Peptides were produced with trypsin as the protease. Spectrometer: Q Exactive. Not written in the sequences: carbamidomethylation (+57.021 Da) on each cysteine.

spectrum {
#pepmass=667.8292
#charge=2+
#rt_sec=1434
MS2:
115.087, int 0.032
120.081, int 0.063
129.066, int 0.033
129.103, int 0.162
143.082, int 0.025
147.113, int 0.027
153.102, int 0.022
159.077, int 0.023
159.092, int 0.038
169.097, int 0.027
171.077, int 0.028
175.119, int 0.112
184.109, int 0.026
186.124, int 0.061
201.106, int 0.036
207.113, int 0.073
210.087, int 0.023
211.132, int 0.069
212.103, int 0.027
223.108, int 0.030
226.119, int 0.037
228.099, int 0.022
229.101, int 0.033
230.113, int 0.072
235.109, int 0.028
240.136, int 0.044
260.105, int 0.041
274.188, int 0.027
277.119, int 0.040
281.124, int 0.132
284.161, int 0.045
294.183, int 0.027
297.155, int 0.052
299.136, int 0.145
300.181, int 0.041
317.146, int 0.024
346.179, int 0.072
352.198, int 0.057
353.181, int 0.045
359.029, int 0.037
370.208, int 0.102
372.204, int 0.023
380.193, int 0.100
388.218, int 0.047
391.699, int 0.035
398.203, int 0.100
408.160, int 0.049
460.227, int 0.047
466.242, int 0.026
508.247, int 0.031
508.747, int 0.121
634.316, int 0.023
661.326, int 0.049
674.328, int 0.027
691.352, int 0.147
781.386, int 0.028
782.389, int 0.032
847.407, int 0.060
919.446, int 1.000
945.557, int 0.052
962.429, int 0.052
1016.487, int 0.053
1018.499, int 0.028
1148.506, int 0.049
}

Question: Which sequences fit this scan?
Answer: AGTSVPMPQGAYR, very strong, 99%

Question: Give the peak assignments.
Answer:
m/z 919.45: y8
m/z 691.35: y6
m/z 299.14: b4-18
m/z 175.12: y1
m/z 398.20: b5-18
m/z 207.11: int. AY-28
m/z 346.18: y6^2
m/z 230.11: b3
m/z 460.23: y8^2
m/z 284.16: int. SVP
m/z 226.12: int. PQ
m/z 201.11: int. PM-28
m/z 129.07: b2
m/z 229.10: int. PM
m/z 235.11: int. AY
m/z 212.10: b3-18
m/z 674.33: y6-17
m/z 466.24: y4
m/z 317.15: b4
m/z 159.08: int. GT

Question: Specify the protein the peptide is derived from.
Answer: Phosphoenolpyruvate carboxylase (ppc, Q1D3N4), residues 365 to 377.